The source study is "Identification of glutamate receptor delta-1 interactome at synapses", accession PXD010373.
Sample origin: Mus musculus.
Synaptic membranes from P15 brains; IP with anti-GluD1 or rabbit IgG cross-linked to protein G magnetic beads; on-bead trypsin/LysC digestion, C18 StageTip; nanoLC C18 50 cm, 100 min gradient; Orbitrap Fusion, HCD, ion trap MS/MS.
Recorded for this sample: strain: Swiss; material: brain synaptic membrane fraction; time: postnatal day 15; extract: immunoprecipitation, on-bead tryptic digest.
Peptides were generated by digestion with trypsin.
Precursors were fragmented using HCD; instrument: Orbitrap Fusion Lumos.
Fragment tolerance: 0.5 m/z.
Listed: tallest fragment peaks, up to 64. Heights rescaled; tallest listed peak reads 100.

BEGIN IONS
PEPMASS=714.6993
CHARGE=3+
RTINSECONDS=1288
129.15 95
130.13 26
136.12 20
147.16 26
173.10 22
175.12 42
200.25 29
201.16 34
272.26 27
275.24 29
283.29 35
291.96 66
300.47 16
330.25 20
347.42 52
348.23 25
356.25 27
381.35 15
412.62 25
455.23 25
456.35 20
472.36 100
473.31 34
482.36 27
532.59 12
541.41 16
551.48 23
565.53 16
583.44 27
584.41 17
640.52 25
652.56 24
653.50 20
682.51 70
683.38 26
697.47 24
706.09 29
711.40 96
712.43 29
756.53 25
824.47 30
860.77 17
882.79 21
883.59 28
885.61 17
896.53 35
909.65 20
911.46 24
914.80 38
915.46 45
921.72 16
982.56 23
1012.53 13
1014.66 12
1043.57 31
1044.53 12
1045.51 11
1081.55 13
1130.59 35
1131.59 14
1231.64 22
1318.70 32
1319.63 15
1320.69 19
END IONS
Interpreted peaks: 147.16 -> y1 +K | 275.24 -> y2 +K | 551.48 -> y4 +YI | 652.56 -> y5 +T | 896.53 -> y7 +DE | 1043.57 -> y8 +F | 1130.59 -> y9 +S | 1231.64 -> y10 +T | 1318.70 -> y11 +S | 482.36 -> b4 | 583.44 -> b5 +T | 711.40 -> b6 +Q | 356.25 -> b6 2+ | 824.47 -> b7 +L | 911.46 -> b8 +S | 1012.53 -> b9 +T | 1081.55 -> b10-H2O | 541.41 -> b10-H2O 2+ | 129.15 -> a1 or y1-H2O | 136.12 -> imm. Y | 712.43 -> b6 iso1 | 1044.53 -> y8 iso1 | 1131.59 -> y9 iso1 | 1319.63 -> y11 iso1
Candidate peptides: {"RNPNTQLSTSFDETYIKK": "secure, 99%"}
Mods: none | Mass error: +0.4 ppm | Organism: Mus musculus | Measured neutral mass: 2141.076 Da | Order taken from the database: R1-N4, D12-E13, Y15-I16